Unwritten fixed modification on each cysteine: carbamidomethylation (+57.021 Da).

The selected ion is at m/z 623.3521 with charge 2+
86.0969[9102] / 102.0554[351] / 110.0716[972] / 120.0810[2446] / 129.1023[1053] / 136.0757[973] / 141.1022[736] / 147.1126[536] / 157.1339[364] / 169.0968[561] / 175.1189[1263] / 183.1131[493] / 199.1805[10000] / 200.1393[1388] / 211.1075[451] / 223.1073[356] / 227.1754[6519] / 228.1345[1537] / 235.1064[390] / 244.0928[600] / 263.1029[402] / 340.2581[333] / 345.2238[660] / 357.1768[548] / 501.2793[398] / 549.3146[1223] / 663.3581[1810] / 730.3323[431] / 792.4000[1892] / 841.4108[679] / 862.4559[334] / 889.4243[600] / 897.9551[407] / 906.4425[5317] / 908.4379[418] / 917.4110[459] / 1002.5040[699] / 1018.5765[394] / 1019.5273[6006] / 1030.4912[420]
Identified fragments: 175.1189 (y1), 345.2238 (y3), 549.3146 (y5), 663.3581 (y6), 792.4000 (y7), 906.4425 (y8), 1019.5273 (y9), 227.1754 (b2), 340.2581 (b3), 889.4243 (y8-NH3), 1002.5040 (y9-NH3), 199.1805 (a2), 200.1393 (internal IN-CO), 228.1345 (internal IN), 244.0928 (internal NE), 357.1768 (internal INE), 86.0969 (Imm-L/I), 102.0554 (Imm-E), 120.0810 (Imm-F)
Candidate sequences: {"LIINENGFGLR": "very strong"}
Modifications: none | Formula: C56H92N16O16 | Precursor mass error: +1.5 ppm | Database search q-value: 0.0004 | Protein: Mitochondrial 2-oxodicarboxylate carrier (PSYICH_LOCUS5213, A0A9P0GAP9) | Location: 158-168 | Taxon: Psylliodes chrysocephalus | Order taken from the database: G7-F8, G9-L10

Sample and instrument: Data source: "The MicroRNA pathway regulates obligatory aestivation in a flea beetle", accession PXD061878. Source species: Psylliodes chrysocephalus. Recorded for this sample: material: whole body, adult females (pool of 4). enzyme=trypsin. Data were collected with HCD fragmentation on Q Exactive.